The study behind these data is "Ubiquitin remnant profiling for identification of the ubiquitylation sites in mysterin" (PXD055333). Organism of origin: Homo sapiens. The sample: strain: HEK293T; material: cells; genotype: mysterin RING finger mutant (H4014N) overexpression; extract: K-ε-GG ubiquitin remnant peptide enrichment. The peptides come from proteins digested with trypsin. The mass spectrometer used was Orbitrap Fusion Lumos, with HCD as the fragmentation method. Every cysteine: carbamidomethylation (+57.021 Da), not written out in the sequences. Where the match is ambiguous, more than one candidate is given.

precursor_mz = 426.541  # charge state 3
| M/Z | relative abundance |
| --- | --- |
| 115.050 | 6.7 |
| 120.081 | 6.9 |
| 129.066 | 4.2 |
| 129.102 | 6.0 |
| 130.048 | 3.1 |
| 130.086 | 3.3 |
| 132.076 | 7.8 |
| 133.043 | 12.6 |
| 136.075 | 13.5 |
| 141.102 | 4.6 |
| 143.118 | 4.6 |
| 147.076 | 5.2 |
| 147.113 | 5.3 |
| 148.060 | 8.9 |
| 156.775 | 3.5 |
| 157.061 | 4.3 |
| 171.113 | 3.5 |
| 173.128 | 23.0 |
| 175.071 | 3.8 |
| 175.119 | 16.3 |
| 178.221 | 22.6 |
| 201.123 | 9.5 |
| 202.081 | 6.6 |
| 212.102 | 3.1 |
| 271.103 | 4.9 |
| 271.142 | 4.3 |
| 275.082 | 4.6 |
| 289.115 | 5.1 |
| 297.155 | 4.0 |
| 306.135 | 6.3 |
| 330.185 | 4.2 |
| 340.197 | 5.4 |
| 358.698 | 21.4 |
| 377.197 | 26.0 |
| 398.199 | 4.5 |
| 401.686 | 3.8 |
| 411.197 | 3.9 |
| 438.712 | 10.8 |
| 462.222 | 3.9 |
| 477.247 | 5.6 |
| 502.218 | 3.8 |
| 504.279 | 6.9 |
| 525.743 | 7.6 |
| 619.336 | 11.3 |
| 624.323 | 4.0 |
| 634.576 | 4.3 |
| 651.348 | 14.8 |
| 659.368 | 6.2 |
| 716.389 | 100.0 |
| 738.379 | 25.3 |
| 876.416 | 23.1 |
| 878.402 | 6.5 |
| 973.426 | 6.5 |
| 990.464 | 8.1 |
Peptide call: ISSNCPK[+114.0429]AMR
Certainty: very high
Modified residues: a diglycine remnant of ubiquitin on K7; Molecular formula: C50H88N18O17S2; Theoretical neutral mass: 1276.6016 Da; Matched intensity: 58%; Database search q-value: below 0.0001; Source protein: Serine/threonine-protein kinase A-Raf (ARAF, P10398); Protein positions: 534-543; Measured neutral mass: 1276.601 Da; Order not fixed by the main ion series: I1-S2, A8-M9
Fragment ions: 716.389 [y5] | 377.197 [y3] | 876.416 [y6] | 173.128 [a2] | 358.698 [y5++] | 175.119 [y1] | 133.043 [immonium C(cam)] | 619.336 [y4] | 438.712 [y6++] | 201.123 [b2] | 990.464 [y7] | 202.081 [int(SN)] | 973.426 [y7-NH3] | 340.197 [int(PK[+114.0429])] | 147.076 [int(SS-CO)] | 289.115 [int(SSN)] | 271.103 [int(SSN-H2O)] | 275.082 [int(NC)] | 157.061 [int(SS-H2O)] | 175.071 [int(SS)]